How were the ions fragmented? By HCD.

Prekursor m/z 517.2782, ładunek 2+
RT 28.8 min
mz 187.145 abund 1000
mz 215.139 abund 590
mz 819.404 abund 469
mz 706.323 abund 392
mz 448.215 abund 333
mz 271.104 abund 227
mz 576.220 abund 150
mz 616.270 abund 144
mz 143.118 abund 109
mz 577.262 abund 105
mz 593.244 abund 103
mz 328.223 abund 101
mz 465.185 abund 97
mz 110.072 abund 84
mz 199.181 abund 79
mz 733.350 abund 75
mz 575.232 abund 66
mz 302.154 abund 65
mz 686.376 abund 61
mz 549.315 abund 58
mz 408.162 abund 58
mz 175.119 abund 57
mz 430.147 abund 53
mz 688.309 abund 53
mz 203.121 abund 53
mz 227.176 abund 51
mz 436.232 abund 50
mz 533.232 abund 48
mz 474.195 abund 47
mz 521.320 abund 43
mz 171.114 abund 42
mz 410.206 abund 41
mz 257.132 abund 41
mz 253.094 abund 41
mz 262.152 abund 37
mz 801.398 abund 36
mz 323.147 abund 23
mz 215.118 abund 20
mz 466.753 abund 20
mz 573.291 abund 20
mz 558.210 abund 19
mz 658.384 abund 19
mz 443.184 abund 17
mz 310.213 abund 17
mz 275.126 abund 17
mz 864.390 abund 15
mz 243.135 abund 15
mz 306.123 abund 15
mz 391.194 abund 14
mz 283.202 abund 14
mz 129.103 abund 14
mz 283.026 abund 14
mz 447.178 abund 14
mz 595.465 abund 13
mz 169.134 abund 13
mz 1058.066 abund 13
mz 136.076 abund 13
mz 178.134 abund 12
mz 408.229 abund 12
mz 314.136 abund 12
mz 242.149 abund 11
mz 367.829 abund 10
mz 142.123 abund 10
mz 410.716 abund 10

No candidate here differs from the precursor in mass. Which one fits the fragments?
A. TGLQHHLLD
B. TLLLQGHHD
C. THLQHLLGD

Answer: B
Matched fragment ions of the b and y series: 1 for A, 10 for B and 1 for C.

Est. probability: 99%
Ion assignments:
* 110.072 = imm(H)
* 187.145 = a2
* 199.181 = int. LL-CO
* 215.139 = b2
* 227.176 = int. LL
* 242.149 = int. LQ
* 253.094 = y2-H2O
* 271.104 = y2
* 275.126 = int. HH
* 310.213 = b3-H2O
* 323.147 = int. QGH
* 328.223 = b3
* 408.162 = y3
* 410.206 = y7 2+
* 436.232 = int. LQGH
* 447.178 = y4-H2O
* 465.185 = y4
* 466.753 = y8 2+
* 575.232 = y5-H2O
* 576.220 = y5-NH3
* 593.244 = y5
* 688.309 = y6-H2O
* 706.323 = y6
* 801.398 = y7-H2O
* 819.404 = y7